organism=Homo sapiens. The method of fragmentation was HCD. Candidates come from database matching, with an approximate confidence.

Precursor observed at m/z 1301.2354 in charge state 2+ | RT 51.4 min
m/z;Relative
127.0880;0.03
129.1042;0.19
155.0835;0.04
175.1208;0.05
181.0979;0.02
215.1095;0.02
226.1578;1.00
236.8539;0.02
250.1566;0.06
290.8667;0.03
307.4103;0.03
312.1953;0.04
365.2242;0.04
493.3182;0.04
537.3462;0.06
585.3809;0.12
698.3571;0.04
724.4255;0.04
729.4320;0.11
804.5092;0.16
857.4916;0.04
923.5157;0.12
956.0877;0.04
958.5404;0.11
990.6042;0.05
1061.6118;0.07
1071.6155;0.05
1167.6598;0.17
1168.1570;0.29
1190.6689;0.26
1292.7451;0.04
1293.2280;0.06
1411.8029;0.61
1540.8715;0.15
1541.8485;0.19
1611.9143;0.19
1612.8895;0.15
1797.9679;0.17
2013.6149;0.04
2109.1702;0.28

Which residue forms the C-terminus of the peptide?
Arginine, i.e. R.

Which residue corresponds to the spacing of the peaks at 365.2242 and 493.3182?
Here the gap is 128.0940, a match for lysine (K) with its residue mass of 128.0950.

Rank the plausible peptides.
#1 GPLPKPTLWAEPGSVITQGSPVTLR | near certain, 99%

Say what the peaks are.
175.1208 = y1+ | 585.3809 = y5+ | 729.4320 = y7+ | 857.4916 = y8+ | 958.5404 = y9+ | 1071.6155 = y10+ | 1411.8029 = y14+ | 1797.9679 = y17+ | 2109.1702 = y20+ | 1167.6598 = y22++ | 155.0835 = b2+ | 365.2242 = b4+ | 493.3182 = b5+ | 804.5092 = b8+ | 1190.6689 = b11+ | 250.1566 = b3-H2O+ | 127.0880 = a2+ | 226.1578 = PK internal | 312.1953 = PTL internal | 537.3462 = PKPTL internal | 698.3571 = PTLWAE internal | 1168.1570 = y22++ isotope

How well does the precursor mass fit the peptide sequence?
That is an error of +9.1 ppm, since the calculated m/z is 1301.2236.

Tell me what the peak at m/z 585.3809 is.
m/z 585.3809 is identified as y5+, representing the last 5 residues (PVTLR), charge 1+.

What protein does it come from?
Leukocyte immunoglobulin-like receptor subfamily A member 3 (LILRA3, Q8N6C8), residues 24 to 48.

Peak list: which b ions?
b2, b4, b5, b8 and b11.